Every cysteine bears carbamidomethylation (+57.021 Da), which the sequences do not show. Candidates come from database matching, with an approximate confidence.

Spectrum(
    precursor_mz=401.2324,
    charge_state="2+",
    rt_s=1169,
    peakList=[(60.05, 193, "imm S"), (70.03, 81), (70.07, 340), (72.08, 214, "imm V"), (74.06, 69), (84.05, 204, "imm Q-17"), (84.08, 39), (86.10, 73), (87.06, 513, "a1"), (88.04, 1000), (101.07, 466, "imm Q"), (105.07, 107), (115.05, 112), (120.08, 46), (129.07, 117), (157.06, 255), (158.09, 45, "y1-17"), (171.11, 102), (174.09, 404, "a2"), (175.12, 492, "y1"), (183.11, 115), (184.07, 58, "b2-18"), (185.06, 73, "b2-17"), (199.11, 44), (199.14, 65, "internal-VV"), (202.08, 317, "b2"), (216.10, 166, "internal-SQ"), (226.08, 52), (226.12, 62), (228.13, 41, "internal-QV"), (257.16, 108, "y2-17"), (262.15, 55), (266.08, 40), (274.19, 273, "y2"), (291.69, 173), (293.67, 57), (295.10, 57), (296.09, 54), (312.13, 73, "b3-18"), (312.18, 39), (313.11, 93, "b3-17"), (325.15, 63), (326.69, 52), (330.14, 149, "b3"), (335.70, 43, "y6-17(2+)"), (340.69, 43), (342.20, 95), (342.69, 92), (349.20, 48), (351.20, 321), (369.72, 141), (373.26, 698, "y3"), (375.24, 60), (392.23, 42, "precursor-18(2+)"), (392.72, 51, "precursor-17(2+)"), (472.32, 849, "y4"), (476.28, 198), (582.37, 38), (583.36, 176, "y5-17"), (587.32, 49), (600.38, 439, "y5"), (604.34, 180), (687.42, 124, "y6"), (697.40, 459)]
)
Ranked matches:
- NSQVVVR	99%
Mods: none
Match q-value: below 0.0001
Protein match: Complement C1q-like protein 4 (LOC115589657, A0A671W0R3)

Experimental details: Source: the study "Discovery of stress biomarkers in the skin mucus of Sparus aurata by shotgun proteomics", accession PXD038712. Sample origin: Sparus aurata. Sample conditions: material: skin mucus; treatment: hypoxia. enzyme=trypsin. What were the spectra measured on? Q Exactive.